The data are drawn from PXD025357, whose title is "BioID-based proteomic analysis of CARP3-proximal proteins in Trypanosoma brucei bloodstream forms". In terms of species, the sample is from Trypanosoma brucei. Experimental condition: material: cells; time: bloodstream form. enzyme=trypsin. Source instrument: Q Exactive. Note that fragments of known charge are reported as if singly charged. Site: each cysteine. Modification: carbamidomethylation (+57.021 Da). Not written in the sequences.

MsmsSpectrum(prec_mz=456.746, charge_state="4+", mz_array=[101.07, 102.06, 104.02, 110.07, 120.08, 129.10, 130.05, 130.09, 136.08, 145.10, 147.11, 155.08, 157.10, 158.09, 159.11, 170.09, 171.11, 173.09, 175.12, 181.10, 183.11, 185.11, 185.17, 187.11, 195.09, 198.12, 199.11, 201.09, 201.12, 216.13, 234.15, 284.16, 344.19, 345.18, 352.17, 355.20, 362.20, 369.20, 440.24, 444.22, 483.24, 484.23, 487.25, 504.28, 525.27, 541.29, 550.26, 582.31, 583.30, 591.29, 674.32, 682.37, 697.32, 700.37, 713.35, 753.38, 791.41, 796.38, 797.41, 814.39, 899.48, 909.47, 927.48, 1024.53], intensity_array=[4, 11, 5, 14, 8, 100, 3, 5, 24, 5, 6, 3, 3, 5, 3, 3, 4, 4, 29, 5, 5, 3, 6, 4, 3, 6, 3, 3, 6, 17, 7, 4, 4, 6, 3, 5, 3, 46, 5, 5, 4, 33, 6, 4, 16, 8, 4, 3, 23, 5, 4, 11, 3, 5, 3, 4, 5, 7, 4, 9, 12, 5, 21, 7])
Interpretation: SKPSVAKDDTLVVN(deam)GHR
P(correct): 90%
Mods: deamidation on N14; Theoretical neutral mass: 1822.9537 Da; Source protein: Glyceraldehyde-3-phosphate dehydrogenase, glycosomal (P22512); Observed mass: 1822.955 Da; Order taken from the database: S1-K2, S4-L11, G15-H16
Annotated peaks: y1 = 175.12, y3 = 369.20, y3 2+ = 185.11, y4 = 484.23, y5 = 583.30, y6 = 682.37, b2 = 216.13, b3 2+ = 157.10, y1-NH3 = 158.09, y3-NH3 = 352.17, y8-NH3 2+ = 440.24, b2-H2O = 198.12, b2-NH3 = 199.11, int. PSV = 284.16, int. PSVA = 355.20, imm H = 110.07